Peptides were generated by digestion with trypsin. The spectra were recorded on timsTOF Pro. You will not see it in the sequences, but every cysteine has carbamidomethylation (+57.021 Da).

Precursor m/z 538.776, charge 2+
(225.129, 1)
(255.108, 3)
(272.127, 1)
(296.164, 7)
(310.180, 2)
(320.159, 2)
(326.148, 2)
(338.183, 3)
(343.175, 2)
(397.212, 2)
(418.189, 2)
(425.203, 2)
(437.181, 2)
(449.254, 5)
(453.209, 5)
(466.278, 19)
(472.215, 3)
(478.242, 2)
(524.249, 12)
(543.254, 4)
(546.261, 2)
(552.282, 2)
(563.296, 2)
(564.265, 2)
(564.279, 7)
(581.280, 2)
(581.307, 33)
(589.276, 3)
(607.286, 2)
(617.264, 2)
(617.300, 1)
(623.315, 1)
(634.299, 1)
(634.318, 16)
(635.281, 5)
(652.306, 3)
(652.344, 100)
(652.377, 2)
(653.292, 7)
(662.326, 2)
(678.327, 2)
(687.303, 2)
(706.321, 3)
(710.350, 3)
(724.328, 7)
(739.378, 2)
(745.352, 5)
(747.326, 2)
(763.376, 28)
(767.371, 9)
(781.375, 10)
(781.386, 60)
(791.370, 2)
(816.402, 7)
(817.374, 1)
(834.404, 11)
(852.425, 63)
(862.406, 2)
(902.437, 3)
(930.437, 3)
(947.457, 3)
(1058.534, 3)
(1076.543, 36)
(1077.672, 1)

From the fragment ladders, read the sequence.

Precursor m/z 538.776 at 2+ works out to 1075.537 Da neutral mass.

y series, read from the C-terminus, beginning at water plus a proton (19.018):
y2 310.180: +291.162 = tentatively K + Y, order unknown
y3 466.278: +156.098 = R
y4 581.307: +115.029 = D
y5 652.344: +71.037 = A
y6 781.386: +129.042 = E
y7 852.425: +71.039 = A
Final y -> MH+: 224.12 = a gap of unknown composition

We read the b series from the N-terminus, starting from a proton (1.007):
b? 296.164: +295.157 = a gap of unknown composition
b? 425.203: +129.039 = E
b? 767.371: +342.168 = tentatively R + W, order unknown
b? 930.437: +163.066 = Y
Last b -> MH+ - H2O (whole peptide): 128.10 = K

Sequence with mass gaps: {224.12}AEADRYK.

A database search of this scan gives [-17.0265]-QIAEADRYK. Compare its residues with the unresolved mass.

- [-17.0265]-QI: calculated 224.116, observed 224.12
Calculated mass 1075.530 Da; observed 1075.537 Da.

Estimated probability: 0.99
Assignments:
mz,ion
310.180,y2
466.278,y3
581.307,y4
652.344,y5
781.386,y6
852.425,y7
296.164,b3
425.203,b4
767.371,b7
930.437,b8
449.254,y3-NH3
563.296,y4-H2O
564.279,y4-NH3
763.376,y6-H2O
397.212,a4
739.378,a7
902.437,a8
1076.543,prec
272.127,int AEA
343.175,int ADR
472.215,int EADR